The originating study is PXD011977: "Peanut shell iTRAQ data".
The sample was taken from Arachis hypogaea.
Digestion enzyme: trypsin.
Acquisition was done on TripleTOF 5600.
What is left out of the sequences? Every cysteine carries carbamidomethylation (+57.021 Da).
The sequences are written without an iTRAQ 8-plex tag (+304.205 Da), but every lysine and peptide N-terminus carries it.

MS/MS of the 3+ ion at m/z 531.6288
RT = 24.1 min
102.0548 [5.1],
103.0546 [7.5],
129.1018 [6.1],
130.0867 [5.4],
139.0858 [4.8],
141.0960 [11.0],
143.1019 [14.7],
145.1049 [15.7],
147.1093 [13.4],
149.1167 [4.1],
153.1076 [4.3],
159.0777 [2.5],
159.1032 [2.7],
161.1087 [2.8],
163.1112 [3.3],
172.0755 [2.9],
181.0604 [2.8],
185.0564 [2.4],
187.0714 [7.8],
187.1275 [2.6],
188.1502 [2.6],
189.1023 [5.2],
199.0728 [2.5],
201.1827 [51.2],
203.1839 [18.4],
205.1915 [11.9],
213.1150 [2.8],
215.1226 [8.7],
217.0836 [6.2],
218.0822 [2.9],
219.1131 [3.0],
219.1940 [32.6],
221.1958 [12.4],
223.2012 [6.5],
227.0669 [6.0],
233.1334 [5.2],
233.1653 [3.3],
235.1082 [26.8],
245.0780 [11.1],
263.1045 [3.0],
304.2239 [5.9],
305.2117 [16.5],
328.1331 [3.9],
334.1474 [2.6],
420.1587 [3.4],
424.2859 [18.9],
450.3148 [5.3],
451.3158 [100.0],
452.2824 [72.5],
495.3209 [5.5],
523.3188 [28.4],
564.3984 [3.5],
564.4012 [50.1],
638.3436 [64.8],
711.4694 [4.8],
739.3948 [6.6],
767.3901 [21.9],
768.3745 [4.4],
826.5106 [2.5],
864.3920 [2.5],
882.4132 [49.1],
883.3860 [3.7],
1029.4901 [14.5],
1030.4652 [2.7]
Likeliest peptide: FADEN(+0.98)FIK
Certainty: 0.99
Chemical formula: C60[13C]14H113N15[15N]2O21
Calculated monoisotopic mass: 1591.8707 Da
Explained intensity: 63%
Observed mass: 1591.865 Da
Residues whose order the peaks leave open: none
Identified fragments:
- 102.0548: imm. E
- 159.0777: internal AD-CO
- 187.0714: internal AD
- 217.0836: internal DE-CO
- 227.0669: internal DE-H2O
- 235.1082: internal N(+0.98)F-CO
- 245.0780: internal DE
- 263.1045: internal N(+0.98)F
- 305.2117: whole tag
- 424.2859: a1
- 451.3158: y1
- 452.2824: b1
- 495.3209: a2
- 523.3188: b2
- 564.4012: y2
- 638.3436: b3
- 711.4694: y3
- 739.3948: a4
- 767.3901: b4
- 826.5106: y4
- 864.3920: b5-H2O
- 882.4132: b5
- 1029.4901: b6